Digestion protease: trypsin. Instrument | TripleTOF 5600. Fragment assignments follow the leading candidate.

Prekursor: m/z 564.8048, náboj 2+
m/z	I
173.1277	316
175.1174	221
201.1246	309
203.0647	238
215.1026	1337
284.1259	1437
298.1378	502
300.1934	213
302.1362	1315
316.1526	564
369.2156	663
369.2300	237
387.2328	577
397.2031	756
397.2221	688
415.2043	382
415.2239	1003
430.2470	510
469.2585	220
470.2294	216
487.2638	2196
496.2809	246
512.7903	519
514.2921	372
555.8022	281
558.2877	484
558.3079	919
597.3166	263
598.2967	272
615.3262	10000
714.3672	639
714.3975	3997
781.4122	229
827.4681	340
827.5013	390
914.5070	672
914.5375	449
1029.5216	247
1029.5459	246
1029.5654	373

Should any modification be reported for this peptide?
The answer is no.

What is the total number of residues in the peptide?
It contains 12 residues.

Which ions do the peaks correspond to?
y(1) +R 175.1174, y(4) +PAS 430.2470, y(5) +G 487.2638, y(6) +A 558.3079, y(7) +G 615.3262, y(8) +V 714.3975, y(9) +L 827.4681, y(10) +S 914.5070, y(11) +D 1029.5216, b(2) +VD 215.1026, b(3) +S 302.1362, b(4) +L 415.2239, b(5) +V 514.2921, y(5)-H2O 469.2585, y(5)-NH3 470.2294, y(7)-H2O 597.3166, y(7)-NH3 598.2967, b(3)-H2O 284.1259, b(4)-H2O 397.2031, b(5)-H2O 496.2809, p-H2O++ 555.8022, int SL-CO 173.1277, int SL 201.1246, int SLV 300.1934, int DSL 316.1526

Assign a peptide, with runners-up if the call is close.
1. VDSLVGAGPASR 99%

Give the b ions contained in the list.
b2, b3, b4 and b5.

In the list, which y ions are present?
y1, y4, y5, y6, y7, y8, y9, y10 and y11.

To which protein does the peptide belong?
Endosialin (CD248, Q9HCU0), residues 70 to 81.

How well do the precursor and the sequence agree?
The theoretical value, m/z 564.8040, yields a relative error of +1.4 ppm.